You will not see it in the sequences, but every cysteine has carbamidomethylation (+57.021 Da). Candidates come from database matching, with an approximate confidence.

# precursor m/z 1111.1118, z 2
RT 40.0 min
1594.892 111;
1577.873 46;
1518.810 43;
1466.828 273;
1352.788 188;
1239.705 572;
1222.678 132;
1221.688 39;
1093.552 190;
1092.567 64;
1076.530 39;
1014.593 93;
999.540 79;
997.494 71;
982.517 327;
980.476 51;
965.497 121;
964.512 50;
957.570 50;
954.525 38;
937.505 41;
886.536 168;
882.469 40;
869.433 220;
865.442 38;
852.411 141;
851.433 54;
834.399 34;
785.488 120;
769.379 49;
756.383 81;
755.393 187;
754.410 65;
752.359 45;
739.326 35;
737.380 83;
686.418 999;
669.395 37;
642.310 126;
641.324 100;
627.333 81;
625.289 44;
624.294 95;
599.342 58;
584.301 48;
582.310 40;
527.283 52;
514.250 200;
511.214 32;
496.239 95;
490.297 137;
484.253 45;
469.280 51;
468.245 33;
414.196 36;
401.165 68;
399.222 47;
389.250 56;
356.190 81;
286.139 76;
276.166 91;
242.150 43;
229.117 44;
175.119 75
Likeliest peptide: IDIGDLQNLQPGATVPVTLTR
Confidence: high, 98%
Modified residues: none
Molecular formula: C97H165N27O32
Precursor error: -1.1 ppm
Explained intensity: 80%
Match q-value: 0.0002
Protein match: Aconitate hydratase A (acnA, P25516)
Position in protein: 833-853
Species: Escherichia coli
Precursor neutral mass: 2220.209 Da
Fragment annotation:
1594.892 111 "y15";
1577.873 46 "y15-NH3";
1518.810 43 "unknown";
1466.828 273 "y14";
1352.788 188 "y13";
1239.705 572 "y12";
1222.678 132 "y12-NH3";
1221.688 39 "y12-H2O";
1093.552 190 "b10-NH3";
1092.567 64 "b10-H2O";
1076.530 39 "unknown";
1014.593 93 "y10";
999.540 79 "unknown";
997.494 71 "unknown";
982.517 327 "b9";
980.476 51 "unknown";
965.497 121 "b9-NH3";
964.512 50 "b9-H2O";
957.570 50 "y9";
954.525 38 "a9";
937.505 41 "unknown";
886.536 168 "y8";
882.469 40 "unknown";
869.433 220 "b8";
865.442 38 "unknown";
852.411 141 "b8-NH3";
851.433 54 "unknown";
834.399 34 "unknown";
785.488 120 "y7";
769.379 49 "unknown";
756.383 81 "unknown";
755.393 187 "b7";
754.410 65 "unknown";
752.359 45 "unknown";
739.326 35 "unknown";
737.380 83 "b7-H2O";
686.418 999 "y6";
669.395 37 "y6-NH3";
642.310 126 "unknown";
641.324 100 "unknown";
627.333 81 "b6";
625.289 44 "unknown";
624.294 95 "unknown";
599.342 58 "a6";
584.301 48 "unknown";
582.310 40 "unknown";
527.283 52 "unknown";
514.250 200 "b5";
511.214 32 "unknown";
496.239 95 "b5-H2O";
490.297 137 "y4";
484.253 45 "internal-QNLQ";
469.280 51 "unknown";
468.245 33 "unknown";
414.196 36 "internal-GDLQ";
401.165 68 "internal-DIGD";
399.222 47 "b4";
389.250 56 "y3";
356.190 81 "internal-LQN";
286.139 76 "internal-DIG";
276.166 91 "y2";
242.150 43 "internal-LQ";
229.117 44 "b2";
175.119 75 "y1"

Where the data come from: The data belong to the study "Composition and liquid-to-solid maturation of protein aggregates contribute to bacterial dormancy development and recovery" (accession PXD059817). The sample material stems from Escherichia coli. The study examines how protein aggregation, especially of energy-related proteins, drives ATP depletion and dormancy in Escherichia coli, and how aggregates mature from liquid-like condensates to solid aggregates during the transition from persister to viable-but-nonculturable state. Insoluble protein aggregates were isolated from cultures and analysed by proteomics; only one run is deposited. Experimental condition: material: cells; extract: insoluble protein aggregates (detergent-washed pellet). The digesting enzyme was trypsin. Run on Q Exactive HF.